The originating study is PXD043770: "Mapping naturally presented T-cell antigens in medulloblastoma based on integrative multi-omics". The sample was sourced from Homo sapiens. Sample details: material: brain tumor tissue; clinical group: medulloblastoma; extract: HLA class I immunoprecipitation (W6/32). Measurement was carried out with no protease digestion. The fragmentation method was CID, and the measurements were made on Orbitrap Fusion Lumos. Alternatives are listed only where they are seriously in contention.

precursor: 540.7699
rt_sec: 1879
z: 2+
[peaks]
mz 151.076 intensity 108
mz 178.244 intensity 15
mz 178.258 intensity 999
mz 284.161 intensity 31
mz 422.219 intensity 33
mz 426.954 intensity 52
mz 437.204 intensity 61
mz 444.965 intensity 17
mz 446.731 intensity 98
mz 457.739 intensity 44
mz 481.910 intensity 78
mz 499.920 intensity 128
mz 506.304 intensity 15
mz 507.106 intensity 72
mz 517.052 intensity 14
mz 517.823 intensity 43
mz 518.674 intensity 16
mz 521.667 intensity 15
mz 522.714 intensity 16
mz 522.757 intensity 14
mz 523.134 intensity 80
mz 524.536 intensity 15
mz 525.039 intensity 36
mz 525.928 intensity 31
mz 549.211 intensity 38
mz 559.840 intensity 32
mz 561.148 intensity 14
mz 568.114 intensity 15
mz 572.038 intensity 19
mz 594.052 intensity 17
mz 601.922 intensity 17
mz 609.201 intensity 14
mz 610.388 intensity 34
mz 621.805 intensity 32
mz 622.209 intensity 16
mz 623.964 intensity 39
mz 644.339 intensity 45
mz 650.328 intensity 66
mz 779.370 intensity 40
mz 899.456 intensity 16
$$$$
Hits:
  STLEGRPSAY (prob. 0.90)
PTMs: none
Elemental formula: C46H73N13O17
Calculated mass: 1079.5247 Da
Intensity explained: 14%
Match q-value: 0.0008
Order not fixed by the main ion series: S1-T2, G5-R6, P7-A9
Annotated peaks:
| m/z | ion |
|---|---|
| 284.161 | b3-H2O |
| 437.204 | y4 |
| 446.731 | y8^2 |
| 644.339 | b6 |
| 650.328 | y6 |
| 779.370 | y7 |
| 899.456 | b9 |